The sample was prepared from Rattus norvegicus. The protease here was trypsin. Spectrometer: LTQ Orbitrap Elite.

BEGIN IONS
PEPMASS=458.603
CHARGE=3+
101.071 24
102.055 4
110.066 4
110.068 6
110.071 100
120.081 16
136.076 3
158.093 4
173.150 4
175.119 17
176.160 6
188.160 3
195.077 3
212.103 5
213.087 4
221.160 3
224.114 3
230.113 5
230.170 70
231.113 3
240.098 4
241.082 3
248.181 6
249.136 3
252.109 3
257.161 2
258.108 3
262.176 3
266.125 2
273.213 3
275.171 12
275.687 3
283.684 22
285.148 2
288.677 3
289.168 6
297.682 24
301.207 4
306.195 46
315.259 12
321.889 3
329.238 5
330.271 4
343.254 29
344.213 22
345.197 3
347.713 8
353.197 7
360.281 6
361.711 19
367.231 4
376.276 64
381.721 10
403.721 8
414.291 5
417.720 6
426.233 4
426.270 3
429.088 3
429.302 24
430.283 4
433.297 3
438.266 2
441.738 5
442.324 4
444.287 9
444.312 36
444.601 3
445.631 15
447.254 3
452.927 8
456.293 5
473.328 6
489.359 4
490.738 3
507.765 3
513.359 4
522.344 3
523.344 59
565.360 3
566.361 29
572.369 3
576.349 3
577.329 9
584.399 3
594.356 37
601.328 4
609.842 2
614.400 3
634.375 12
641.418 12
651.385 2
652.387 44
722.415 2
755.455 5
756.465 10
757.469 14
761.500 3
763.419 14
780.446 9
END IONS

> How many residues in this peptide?
It contains 7 residues.

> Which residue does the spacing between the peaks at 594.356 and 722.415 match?
The gap amounts to 128.059; the matching residue is glutamine (Q) at residue mass 128.059.

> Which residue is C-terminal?
Lysine (K)

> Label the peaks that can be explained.
376.276 y1; 523.344 y2; 262.176 y2^2; 652.387 y3; 780.446 y4; 343.254 b1; 594.356 b3; 297.682 b3^2; 722.415 b4; 361.711 b4^2; 426.233 b5^2; 634.375 y3-18; 763.419 y4-17; 381.721 y4-18^2; 507.765 y6-17^2; 576.349 b3-18; 577.329 b3-17; 288.677 b3-18^2; 289.168 b3-17^2; 353.197 b4-17^2; 417.720 b5-17^2; 315.259 a1; 429.302 a2; 566.361 a3; 452.927 precursor-17^3; 224.114 int. NH-28; 230.113 int. QE-28; 240.098 int. QE-18; 252.109 int. NH; 258.108 int. QE; 266.125 int. HQ; 101.071 immonium Q; 102.055 immonium E; 110.071 immonium H; 120.081 immonium F; 230.170 tag ion

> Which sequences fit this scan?
[+229.1629]-LNHQEFK[+229.1629] 0.99

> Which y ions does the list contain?
y1, y2, y3 and y4.

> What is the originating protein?
Spectrin alpha chain, non-erythrocytic 1 (Sptan1, P16086), residues 2343 to 2349; it is shared, with other genes numbering 2.

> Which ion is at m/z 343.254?
Peak m/z 343.254 -> b1: the first residue (L), charge 1+.

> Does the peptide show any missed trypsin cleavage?
No missed cleavages.